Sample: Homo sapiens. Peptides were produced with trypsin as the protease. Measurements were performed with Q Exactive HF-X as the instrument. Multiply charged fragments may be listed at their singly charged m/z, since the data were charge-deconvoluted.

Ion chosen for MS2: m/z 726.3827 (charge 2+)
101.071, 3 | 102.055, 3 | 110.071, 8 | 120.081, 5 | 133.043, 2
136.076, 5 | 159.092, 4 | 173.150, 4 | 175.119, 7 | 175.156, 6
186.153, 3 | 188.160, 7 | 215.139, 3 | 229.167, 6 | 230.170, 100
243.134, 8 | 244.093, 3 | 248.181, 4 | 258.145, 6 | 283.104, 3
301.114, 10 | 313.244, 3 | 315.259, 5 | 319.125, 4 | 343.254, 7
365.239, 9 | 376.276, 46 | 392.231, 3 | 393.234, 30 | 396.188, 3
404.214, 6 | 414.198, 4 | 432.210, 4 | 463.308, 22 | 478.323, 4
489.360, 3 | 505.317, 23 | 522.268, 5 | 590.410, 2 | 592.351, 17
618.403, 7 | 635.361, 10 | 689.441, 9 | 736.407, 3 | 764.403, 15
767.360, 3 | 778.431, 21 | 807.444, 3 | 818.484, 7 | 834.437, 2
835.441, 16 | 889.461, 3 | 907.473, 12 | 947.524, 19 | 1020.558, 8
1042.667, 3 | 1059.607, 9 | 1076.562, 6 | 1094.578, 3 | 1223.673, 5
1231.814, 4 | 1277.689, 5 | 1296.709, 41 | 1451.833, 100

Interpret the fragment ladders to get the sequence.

The precursor sits at m/z 726.3827 with charge 2+, so the neutral mass is 1450.751 Da.

From a start of water plus a proton (19.018), the y ions read from the C-terminal end:
y1 376.276: +357.258 = K(+229.16)
y2 463.308: +87.032 = S
y3 592.351: +129.043 = E
y4 778.431: +186.080 = W
y5 907.473: +129.042 = E
y6 1020.558: +113.085 = L/I
y ion 1277.689: +257.131 = a mass that would fit A + W, or R + T
Interval from the last y ion to the full peptide (MH+): 174.07 = possibly S + S

The b-ion series, read from the N-terminus, with a start of 1.007 (one proton):
b ion 319.125: +318.118 = a gap of unknown composition
b ion 432.210: +113.085 = L/I

Given the precursor mass, the b ion at 319.125 and the y ion at 1277.689 break bonds that are 144.05 apart: a mass that would fit G + S

Partial sequence: [gap 174.07][gap 144.05]LLEWESK[TMT6plex]. L stands for leucine or isoleucine, which have the same mass.

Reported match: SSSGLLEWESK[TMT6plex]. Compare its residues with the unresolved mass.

- SS: calculated 174.064, observed 174.07
- SG: calculated 144.053, observed 144.05
The peptide's calculated mass is 1450.751 Da.

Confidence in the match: 99%
Interpreted peaks: 102.055: imm(E) | 159.092: imm(W) | 230.170: cleaved tag | 244.093: b3-H2O | 258.145: internal SGL | 301.114: b4-H2O | 319.125: b4 | 376.276: y1 | 404.214: a5 | 414.198: b5-H2O | 432.210: b5 | 463.308: y2 | 592.351: y3 | 778.431: y4 | 889.461: y5-H2O | 907.473: y5 | 1020.558: y6 | 1277.689: y9